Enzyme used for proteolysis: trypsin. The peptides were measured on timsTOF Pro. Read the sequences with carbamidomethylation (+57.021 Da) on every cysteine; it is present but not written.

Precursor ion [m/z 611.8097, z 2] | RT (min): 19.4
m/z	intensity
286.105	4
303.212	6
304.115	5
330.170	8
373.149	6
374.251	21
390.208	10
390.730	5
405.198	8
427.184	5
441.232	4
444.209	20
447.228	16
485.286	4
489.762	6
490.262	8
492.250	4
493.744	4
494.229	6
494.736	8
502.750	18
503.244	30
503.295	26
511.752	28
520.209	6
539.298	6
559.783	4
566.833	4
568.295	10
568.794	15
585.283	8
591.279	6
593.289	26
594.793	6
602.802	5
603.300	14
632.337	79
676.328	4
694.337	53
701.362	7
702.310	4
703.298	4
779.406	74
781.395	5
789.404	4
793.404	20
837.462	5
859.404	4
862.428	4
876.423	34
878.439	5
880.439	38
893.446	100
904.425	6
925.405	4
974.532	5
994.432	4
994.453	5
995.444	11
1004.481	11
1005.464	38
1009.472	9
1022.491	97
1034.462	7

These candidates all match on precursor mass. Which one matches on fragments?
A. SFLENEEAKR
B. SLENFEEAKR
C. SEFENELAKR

Answer: B, SLENFEEAKR. Ion matches (b and y): 6 for A, 14 for B and 3 for C.

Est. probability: 0.99
Identified fragments:
- y2+, 303.212
- b3+, 330.170
- y3+, 374.251
- y6++, 390.208
- b4-NH3+, 427.184
- b4+, 444.209
- y7++, 447.228
- y4-H2O+, 485.286
- y8-H2O++, 502.750
- y4+, 503.295
- y8++, 511.752
- y9-NH3++, 559.783
- y9++, 568.295
- b5+, 591.279
- precursor-H2O++, 602.802
- precursor-NH3++, 603.300
- y5+, 632.337
- b6-H2O+, 702.310
- b6-NH3+, 703.298
- y6+, 779.406
- y7-NH3+, 876.423
- y7+, 893.446
- y8-H2O+, 1004.481
- y8-NH3+, 1005.464
- y8+, 1022.491